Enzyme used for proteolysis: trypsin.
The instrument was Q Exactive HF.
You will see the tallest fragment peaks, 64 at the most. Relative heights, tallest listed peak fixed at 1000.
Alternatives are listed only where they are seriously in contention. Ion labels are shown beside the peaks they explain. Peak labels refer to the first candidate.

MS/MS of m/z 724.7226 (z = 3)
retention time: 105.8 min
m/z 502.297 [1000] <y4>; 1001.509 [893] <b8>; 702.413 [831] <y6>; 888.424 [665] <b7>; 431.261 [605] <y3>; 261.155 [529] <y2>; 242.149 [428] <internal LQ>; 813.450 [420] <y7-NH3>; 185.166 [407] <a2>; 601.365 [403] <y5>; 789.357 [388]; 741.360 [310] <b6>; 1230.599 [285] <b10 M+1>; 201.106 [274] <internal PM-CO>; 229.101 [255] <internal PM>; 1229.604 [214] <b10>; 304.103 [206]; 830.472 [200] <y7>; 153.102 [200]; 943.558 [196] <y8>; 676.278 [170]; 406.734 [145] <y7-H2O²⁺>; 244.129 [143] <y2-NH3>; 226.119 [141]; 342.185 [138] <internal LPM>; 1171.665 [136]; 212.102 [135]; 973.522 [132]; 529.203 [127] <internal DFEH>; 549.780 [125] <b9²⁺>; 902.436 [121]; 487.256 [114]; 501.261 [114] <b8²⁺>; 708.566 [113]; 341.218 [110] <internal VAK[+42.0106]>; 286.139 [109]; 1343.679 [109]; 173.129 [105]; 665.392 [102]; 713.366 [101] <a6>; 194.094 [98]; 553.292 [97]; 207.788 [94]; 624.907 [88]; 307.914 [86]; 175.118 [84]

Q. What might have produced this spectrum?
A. VLDFEHFLPMLQTVAK[+42.0106]NK
How sure: 0.99

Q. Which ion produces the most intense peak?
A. The ion y4 accounts for m/z 502.297: the last 4 residues (AKNK), charge 1+.